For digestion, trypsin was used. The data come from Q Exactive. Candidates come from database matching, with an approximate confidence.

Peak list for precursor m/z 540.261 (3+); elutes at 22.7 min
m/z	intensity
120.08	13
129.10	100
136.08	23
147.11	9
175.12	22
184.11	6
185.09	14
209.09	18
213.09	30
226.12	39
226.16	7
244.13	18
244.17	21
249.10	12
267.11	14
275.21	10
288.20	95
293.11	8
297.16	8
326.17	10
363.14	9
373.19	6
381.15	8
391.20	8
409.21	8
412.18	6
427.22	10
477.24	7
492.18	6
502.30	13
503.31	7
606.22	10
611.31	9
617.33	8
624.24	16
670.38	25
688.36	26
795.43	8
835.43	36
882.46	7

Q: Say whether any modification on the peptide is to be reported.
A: Nope.

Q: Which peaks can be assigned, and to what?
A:
| m/z | ion |
|---|---|
| 147.11 | y1 +K |
| 244.17 | y2 +P |
| 670.38 | y6 |
| 882.46 | y8 +PD |
| 267.11 | b2 +EH |
| 381.15 | b3 +N |
| 624.24 | b5 +EN |
| 129.10 | y1-18 |
| 226.16 | y2-18 |
| 249.10 | b2-18 |
| 363.14 | b3-18 |
| 492.18 | b4-18 |
| 606.22 | b5-18 |
| 326.17 | int IPD |
| 427.22 | int PDLT |

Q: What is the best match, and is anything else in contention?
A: EHNENIPDPDLTPK, very strong

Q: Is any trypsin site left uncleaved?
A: No, none.